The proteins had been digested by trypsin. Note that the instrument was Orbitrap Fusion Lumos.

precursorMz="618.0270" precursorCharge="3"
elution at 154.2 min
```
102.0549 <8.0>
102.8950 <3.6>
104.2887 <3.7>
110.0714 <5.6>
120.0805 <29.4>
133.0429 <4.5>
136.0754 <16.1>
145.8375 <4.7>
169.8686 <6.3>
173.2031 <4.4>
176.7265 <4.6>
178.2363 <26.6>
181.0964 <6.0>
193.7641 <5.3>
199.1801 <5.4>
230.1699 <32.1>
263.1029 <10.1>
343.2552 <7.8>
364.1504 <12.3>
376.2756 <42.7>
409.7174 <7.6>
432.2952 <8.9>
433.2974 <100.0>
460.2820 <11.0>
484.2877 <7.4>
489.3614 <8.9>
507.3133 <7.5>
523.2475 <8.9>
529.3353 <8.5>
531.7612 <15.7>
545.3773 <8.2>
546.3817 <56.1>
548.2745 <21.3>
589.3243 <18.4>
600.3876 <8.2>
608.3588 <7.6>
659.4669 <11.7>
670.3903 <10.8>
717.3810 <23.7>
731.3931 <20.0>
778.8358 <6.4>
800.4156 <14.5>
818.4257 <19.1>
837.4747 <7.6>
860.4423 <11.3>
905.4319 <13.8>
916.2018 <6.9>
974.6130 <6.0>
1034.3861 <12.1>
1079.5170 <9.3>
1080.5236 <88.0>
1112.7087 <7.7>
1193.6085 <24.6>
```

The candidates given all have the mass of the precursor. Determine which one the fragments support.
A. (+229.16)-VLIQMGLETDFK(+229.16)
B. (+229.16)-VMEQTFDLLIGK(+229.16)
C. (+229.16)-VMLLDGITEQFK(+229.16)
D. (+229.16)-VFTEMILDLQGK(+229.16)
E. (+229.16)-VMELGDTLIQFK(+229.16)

B, that is, (+229.16)-VMEQTFDLLIGK(+229.16). Ion matches (b and y): 1 for A, 10 for B, 2 for C, 2 for D and 3 for E.

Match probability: 99%
Labelled peaks:
mz,ion
102.0549,imm E
120.0805,imm F
230.1699,cleaved tag
263.1029,internal-FD
364.1504,internal-TFD
376.2756,y1
433.2974,y2
460.2820,b2
546.3817,y3
589.3243,b3
659.4669,y4
717.3810,b4
800.4156,b5-H2O
818.4257,b5
1080.5236,b7
1193.6085,b8